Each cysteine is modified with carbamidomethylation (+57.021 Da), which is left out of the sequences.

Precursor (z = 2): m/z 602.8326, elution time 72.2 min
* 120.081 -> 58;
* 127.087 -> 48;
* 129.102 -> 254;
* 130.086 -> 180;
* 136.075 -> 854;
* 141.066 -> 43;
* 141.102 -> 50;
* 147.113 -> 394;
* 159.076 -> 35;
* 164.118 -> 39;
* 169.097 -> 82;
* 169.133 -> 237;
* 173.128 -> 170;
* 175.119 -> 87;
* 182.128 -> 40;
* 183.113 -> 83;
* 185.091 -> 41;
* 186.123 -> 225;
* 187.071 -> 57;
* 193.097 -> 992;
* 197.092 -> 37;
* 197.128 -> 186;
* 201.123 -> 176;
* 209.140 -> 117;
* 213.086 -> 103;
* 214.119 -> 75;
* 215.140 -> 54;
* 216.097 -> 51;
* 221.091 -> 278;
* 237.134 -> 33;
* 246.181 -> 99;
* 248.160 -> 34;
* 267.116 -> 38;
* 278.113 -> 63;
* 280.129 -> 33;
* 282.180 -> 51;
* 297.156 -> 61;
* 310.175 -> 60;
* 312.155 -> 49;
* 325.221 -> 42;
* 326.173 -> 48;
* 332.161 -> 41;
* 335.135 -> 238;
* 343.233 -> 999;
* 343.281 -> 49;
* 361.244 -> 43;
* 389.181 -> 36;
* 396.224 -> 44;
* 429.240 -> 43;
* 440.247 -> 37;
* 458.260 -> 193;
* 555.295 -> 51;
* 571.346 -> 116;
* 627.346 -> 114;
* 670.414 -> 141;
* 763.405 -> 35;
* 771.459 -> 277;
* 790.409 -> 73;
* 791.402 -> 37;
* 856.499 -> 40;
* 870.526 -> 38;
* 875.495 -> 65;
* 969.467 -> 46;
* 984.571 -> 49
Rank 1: GYNVTVIDPVK (99%)
Mods: none; Elemental formula: C55H89N13O17; Share of listed intensity explained: 78%; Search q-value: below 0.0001; Precursor neutral mass: 1203.651 Da; Order not shown by the fragments: G1-Y2
Peak annotations:
* 120.081 -> 58 "unknown";
* 127.087 -> 48 "unknown";
* 129.102 -> 254 "y1-H2O";
* 130.086 -> 180 "y1-NH3";
* 136.075 -> 854 "immonium Y";
* 141.066 -> 43 "unknown";
* 141.102 -> 50 "unknown";
* 147.113 -> 394 "y1";
* 159.076 -> 35 "unknown";
* 164.118 -> 39 "unknown";
* 169.097 -> 82 "unknown";
* 169.133 -> 237 "internal-PV-CO";
* 173.128 -> 170 "internal-VT-CO";
* 175.119 -> 87 "unknown";
* 182.128 -> 40 "unknown";
* 183.113 -> 83 "internal-VT-H2O";
* 185.091 -> 41 "internal-DP-CO";
* 186.123 -> 225 "internal-NV-CO";
* 187.071 -> 57 "unknown";
* 193.097 -> 992 "a2";
* 197.092 -> 37 "unknown";
* 197.128 -> 186 "internal-PV";
* 201.123 -> 176 "internal-VT";
* 209.140 -> 117 "unknown";
* 213.086 -> 103 "internal-DP";
* 214.119 -> 75 "internal-NV";
* 215.140 -> 54 "unknown";
* 216.097 -> 51 "unknown";
* 221.091 -> 278 "b2";
* 237.134 -> 33 "unknown";
* 246.181 -> 99 "y2";
* 248.160 -> 34 "unknown";
* 267.116 -> 38 "unknown";
* 278.113 -> 63 "internal-YN";
* 280.129 -> 33 "unknown";
* 282.180 -> 51 "unknown";
* 297.156 -> 61 "unknown";
* 310.175 -> 60 "unknown";
* 312.155 -> 49 "internal-DPV";
* 325.221 -> 42 "y3-H2O";
* 326.173 -> 48 "internal-IDP";
* 332.161 -> 41 "unknown";
* 335.135 -> 238 "b3";
* 343.233 -> 999 "y3";
* 343.281 -> 49 "unknown";
* 361.244 -> 43 "unknown";
* 389.181 -> 36 "unknown";
* 396.224 -> 44 "unknown";
* 429.240 -> 43 "unknown";
* 440.247 -> 37 "y4-H2O";
* 458.260 -> 193 "y4";
* 555.295 -> 51 "unknown";
* 571.346 -> 116 "y5";
* 627.346 -> 114 "unknown";
* 670.414 -> 141 "y6";
* 763.405 -> 35 "unknown";
* 771.459 -> 277 "y7";
* 790.409 -> 73 "unknown";
* 791.402 -> 37 "unknown";
* 856.499 -> 40 "unknown";
* 870.526 -> 38 "y8";
* 875.495 -> 65 "unknown";
* 969.467 -> 46 "unknown";
* 984.571 -> 49 "y9"

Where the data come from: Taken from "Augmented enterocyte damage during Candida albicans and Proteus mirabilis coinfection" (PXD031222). Organisms in this study: Candida albicans and Proteus mirabilis HI4320. Conditions of this sample: strain: HI4320; medium: KBM cell culture medium; treatment: none (unconditioned medium); time: 5 h. Peptides were produced with trypsin as the protease. The instrument was Q Exactive HF.